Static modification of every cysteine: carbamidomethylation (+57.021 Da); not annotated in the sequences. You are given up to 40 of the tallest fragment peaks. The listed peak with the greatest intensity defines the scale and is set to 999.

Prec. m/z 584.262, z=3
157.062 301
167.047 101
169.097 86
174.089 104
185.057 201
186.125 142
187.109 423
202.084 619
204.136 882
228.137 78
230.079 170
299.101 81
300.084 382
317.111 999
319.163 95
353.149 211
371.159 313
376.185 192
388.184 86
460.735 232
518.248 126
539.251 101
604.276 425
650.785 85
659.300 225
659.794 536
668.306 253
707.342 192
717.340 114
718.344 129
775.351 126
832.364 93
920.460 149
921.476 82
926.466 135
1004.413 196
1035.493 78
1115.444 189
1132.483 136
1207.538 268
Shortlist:
* SNDVQGDDGRPAYGDGK (confidence 0.99)
Modifications: none
Formula: C70H107N23O30
Backbone bonds with an ion: 12 of 16
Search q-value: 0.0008
Marked peaks: 204.136 -> y2, 319.163 -> y3, 376.185 -> y4, 539.251 -> y5, 707.342 -> y7, 920.460 -> y9, 460.735 -> y9^2, 1035.493 -> y10, 518.248 -> y10^2, 1207.538 -> y12, 604.276 -> y12^2, 668.306 -> y13^2, 775.351 -> y15^2, 832.364 -> y16^2, 202.084 -> b2, 317.111 -> b3, 186.125 -> y2-H2O, 187.109 -> y2-NH3, 659.300 -> y13-H2O^2, 659.794 -> y13-NH3^2, 185.057 -> b2-NH3, 299.101 -> b3-H2O, 300.084 -> b3-NH3, 174.089 -> a2, 169.097 -> internal PA, 228.137 -> internal VQ, 230.079 -> internal ND

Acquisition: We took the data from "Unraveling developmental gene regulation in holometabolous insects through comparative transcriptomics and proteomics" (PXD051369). The sample is from Bombyx mori. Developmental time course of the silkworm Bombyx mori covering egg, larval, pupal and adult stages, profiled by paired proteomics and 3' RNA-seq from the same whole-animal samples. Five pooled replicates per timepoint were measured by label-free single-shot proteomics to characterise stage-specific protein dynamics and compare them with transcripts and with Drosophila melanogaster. The sample: material: whole animal; time: egg, freshly laid (white); stage: egg. Digestion enzyme: trypsin. The instrument was Orbitrap Exploris 480, and the fragmentation method was HCD.